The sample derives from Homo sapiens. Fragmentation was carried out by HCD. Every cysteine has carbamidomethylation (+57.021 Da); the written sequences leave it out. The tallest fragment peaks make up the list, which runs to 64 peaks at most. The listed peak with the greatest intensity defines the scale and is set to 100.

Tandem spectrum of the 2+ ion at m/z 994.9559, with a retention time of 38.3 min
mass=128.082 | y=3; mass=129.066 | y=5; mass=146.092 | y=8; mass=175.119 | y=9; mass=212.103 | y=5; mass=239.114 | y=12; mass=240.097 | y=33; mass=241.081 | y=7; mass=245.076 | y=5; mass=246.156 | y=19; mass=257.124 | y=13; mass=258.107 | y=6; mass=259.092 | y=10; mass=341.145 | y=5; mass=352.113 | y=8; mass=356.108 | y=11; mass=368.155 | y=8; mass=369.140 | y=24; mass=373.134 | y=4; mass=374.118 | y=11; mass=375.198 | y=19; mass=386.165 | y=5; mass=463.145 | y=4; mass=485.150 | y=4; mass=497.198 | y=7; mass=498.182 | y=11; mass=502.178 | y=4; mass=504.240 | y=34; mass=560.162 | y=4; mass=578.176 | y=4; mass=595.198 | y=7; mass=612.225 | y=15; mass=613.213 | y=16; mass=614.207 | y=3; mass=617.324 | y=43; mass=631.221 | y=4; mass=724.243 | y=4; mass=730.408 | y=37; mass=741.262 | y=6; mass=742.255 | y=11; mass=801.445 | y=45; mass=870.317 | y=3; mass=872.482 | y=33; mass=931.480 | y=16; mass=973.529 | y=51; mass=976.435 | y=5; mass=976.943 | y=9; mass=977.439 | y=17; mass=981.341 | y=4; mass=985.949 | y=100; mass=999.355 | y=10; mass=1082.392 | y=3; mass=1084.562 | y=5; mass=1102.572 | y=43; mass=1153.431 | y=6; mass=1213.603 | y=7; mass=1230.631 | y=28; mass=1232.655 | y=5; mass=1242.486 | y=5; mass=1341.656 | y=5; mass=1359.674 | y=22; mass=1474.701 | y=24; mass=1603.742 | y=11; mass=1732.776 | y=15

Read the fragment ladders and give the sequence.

Precursor m/z = 994.9559, charge = 2+, neutral mass = 1987.897 Da.

y series read C-terminus first; origin at water plus a proton (19.018):
y1 175.119: +156.101 = R
y2 246.156: +71.037 = A
y3 375.198: +129.042 = E
y4 504.240: +129.042 = E
y5 617.324: +113.084 = L/I
y6 730.408: +113.084 = L/I
y7 801.445: +71.037 = A
y8 872.482: +71.037 = A
y9 973.529: +101.047 = T
y10 1102.572: +129.043 = E
y11 1230.631: +128.059 = Q
y12 1359.674: +129.043 = E
y13 1474.701: +115.027 = D
y14 1603.742: +129.041 = E
y15 1732.776: +129.034 = E
Step from the final y ion to the whole peptide (MH+): 256.13 = tentatively Q + Q

b fragments, read from the N-terminus, starting with one proton (1.007):
b2 257.124: +256.117 = tentatively Q + Q
b3 386.165: +129.041 = E

Putting the steps together: <gap 256.117>EEDEQETAALLEEAR. This is not a full sequence. Mass does not tell L from I, so L stands for either.

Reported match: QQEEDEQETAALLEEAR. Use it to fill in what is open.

256.117 Da is QQ, whose residues add up to 256.117.
Peptide mass: 1987.897 Da (calculated).

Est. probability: 99%
Annotated peaks:
y1	175.119
b2-18	239.114
b2-17	240.097
internal EE-18	241.081
internal ED	245.076
y2	246.156
b2	257.124
internal QE	258.107
internal EE	259.092
internal EED-18	356.108
b3-18	368.155
b3-17	369.140
internal DEQ	373.134
internal EED	374.118
y3	375.198
b3	386.165
b4-18	497.198
b4-17	498.182
internal QEED	502.178
y4	504.240
b5-18	612.225
b5-17	613.213
y5	617.324
y6	730.408
b6-18	741.262
b6-17	742.255
y7	801.445
b7-17	870.317
y8	872.482
y9	973.529
precursor-18^2+	985.949
b8-17	999.355
y10-18	1084.562
y10	1102.572
y11-17	1213.603
y11	1230.631
y12-18	1341.656
y12	1359.674
y13	1474.701
y14	1603.742
y15	1732.776